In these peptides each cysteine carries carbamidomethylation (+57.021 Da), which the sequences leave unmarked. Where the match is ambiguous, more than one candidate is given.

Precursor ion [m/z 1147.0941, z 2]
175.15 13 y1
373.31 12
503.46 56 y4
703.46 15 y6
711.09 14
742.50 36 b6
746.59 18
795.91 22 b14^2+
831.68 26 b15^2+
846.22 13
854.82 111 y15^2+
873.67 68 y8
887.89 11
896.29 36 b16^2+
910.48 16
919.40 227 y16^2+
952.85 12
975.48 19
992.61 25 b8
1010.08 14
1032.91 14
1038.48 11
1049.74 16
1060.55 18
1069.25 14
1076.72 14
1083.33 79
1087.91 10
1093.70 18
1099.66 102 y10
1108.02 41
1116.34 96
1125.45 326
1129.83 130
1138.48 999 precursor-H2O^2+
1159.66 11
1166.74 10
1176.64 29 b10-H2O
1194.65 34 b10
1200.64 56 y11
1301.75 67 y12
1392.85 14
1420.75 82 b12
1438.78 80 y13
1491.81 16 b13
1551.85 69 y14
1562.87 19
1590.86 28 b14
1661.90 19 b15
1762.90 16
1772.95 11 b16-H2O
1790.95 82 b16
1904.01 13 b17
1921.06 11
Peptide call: EVVEERLHTTPEAVAELNTR
Est. probability: 99%
PTMs: none; Calculated monoisotopic mass: 2292.1710 Da; Mass error: +1.2 ppm; Explained intensity: 70%; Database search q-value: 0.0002; Observed mass: 2292.174 Da

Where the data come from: Conditions of this sample: run type: fraction series; organism: Candidatus Nanohaloarchaeum antarcticus with Halorubrum lacusprofundi (enrichment co-culture); material: cells (whole cell protein extract); extract: SDS-PAGE gel slice, in-gel trypsin digest; fraction: gel slice below 52 kDa. For digestion, trypsin was used. Note that the instrument was Orbitrap Fusion Lumos. MS2 resolution: low (0.5 m/z tolerance).